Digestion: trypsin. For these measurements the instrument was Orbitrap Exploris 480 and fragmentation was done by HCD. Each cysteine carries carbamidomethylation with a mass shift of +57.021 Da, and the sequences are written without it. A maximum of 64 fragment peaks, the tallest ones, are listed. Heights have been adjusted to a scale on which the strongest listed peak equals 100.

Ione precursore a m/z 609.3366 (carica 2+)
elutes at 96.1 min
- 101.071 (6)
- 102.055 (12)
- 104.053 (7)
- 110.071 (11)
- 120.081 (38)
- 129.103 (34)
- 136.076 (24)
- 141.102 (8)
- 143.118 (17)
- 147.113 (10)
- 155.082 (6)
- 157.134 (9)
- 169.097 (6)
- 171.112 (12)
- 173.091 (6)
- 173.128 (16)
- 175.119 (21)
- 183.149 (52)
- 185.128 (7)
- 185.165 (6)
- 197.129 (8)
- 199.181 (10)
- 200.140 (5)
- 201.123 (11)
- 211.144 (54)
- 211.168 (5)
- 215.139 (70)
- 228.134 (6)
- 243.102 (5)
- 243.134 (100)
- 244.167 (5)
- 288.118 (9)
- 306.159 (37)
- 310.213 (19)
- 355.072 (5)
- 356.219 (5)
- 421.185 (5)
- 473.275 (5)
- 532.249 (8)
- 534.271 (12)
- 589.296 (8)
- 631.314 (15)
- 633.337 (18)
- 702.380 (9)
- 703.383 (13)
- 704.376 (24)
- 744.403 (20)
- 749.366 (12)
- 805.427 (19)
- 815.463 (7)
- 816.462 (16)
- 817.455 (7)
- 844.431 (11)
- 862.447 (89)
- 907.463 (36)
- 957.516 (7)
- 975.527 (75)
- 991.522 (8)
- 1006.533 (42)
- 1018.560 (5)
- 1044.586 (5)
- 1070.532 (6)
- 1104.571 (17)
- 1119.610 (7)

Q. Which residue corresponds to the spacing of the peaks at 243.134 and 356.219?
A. The difference is 113.085, which corresponds to leucine or isoleucine (L/I), residue mass 113.084.

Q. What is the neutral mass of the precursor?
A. Result 1216.659 Da; calc: (m/z − 1.00728) × 2.

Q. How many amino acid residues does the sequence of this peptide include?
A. A total of 11 residues.

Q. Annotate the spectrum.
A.
175.12: y1 +R
306.16: y2 +M
421.19: y3 +D
534.27: y4 +I
633.34: y5 +V
704.38: y6 +A
805.43: y7 +T
862.45: y8 +G
975.53: y9 +I
1104.57: y10 +E
243.13: b2 +IE
356.22: b3 +I
844.43: y8-18
957.52: y9-18
215.14: a2
143.12: internal IG-28
171.11: internal IG
102.06: imm(E)
104.05: imm(M)

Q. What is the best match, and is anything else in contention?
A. IEIGTAVIDMR (probable, 90%)
Likely co-fragmented peptide: ATDILLADIDR [z=2] - b2 173.09, b3 288.12, y5 589.30, y6 702.38, y7 815.46